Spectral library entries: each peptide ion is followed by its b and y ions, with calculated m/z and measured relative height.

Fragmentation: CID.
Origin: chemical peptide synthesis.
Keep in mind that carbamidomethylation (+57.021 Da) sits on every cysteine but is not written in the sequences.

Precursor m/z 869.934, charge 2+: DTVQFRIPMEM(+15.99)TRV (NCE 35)
522.270(454) = y4
747.378(909) = b6
811.395(1363) = b13(2+)
812.421(9999) = y13(2+)
860.462(909) = b7
879.406(454) = y7
1217.598(1363) = b10

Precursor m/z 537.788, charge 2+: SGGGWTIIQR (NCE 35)
175.119(800) = y1
202.082(200) = b3
259.104(600) = b4
303.178(2500) = y2
408.740(300) = y6(2+)
416.262(5698) = y3
445.183(3899) = b5
465.761(800) = y8(2+)
494.272(400) = y9(2+)
529.346(5200) = y4
546.231(400) = b6
630.393(9999) = y5
659.315(1200) = b7
772.399(1000) = b8
816.473(1400) = y6
873.494(600) = y7
900.457(1000) = b9
930.516(300) = y8

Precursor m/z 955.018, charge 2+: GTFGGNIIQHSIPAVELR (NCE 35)
288.203(500) = y2
417.246(600) = y3
511.293(100) = y9(2+)
516.314(400) = y4
534.231(100) = b6
556.778(100) = b11(2+)
575.322(200) = y10(2+)
587.351(200) = y5
613.320(300) = b12(2+)
631.864(300) = y11(2+)
647.315(400) = b7
684.404(9999) = y6
688.406(300) = y12(2+)
697.365(200) = b14(2+)
745.428(400) = y13(2+)
746.899(200) = b15(2+)
760.399(500) = b8
773.939(400) = y14(2+)
797.488(1800) = y7
802.449(1000) = y15(2+)
811.420(300) = b16(2+)
867.962(400) = b17(2+)
875.984(1100) = y16(2+)
884.520(3701) = y8
888.457(700) = b9
926.507(1400) = y17(2+)
1021.579(5000) = y9
1025.516(1999) = b10
1112.548(1400) = b11
1149.637(4699) = y10
1225.632(4599) = b12
1262.722(3100) = y11
1322.685(200) = b13
1375.806(500) = y12
1393.722(100) = b14
1489.849(100) = y13
1492.791(900) = b15
1603.891(200) = y15
1621.833(900) = b16
1734.917(500) = b17

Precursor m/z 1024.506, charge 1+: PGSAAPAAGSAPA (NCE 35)
384.188(400) = b5
481.241(200) = b6
552.278(800) = b7
623.315(1200) = b8
641.325(3401) = y8
680.336(600) = b9
712.362(500) = y9
767.368(1300) = b10
838.405(9999) = b11
935.458(400) = b12

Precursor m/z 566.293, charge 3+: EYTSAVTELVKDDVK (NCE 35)
246.181(833) = y2
473.266(625) = y8(2+)
523.790(9999) = y9(2+)
573.324(3750) = y10(2+)
608.843(3750) = y11(2+)
652.359(4582) = y12(2+)
702.883(2291) = y13(2+)
703.398(1666) = y6
726.349(625) = b13(2+)

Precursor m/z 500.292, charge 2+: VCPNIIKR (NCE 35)
175.119(200) = y1
260.106(2099) = b2
303.214(100) = y2
370.742(2199) = y6(2+)
416.298(200) = y3
450.758(1500) = y7(2+)
471.202(200) = b4
529.382(200) = y4
584.286(200) = b5
643.425(200) = y5
697.370(200) = b6
740.478(9999) = y6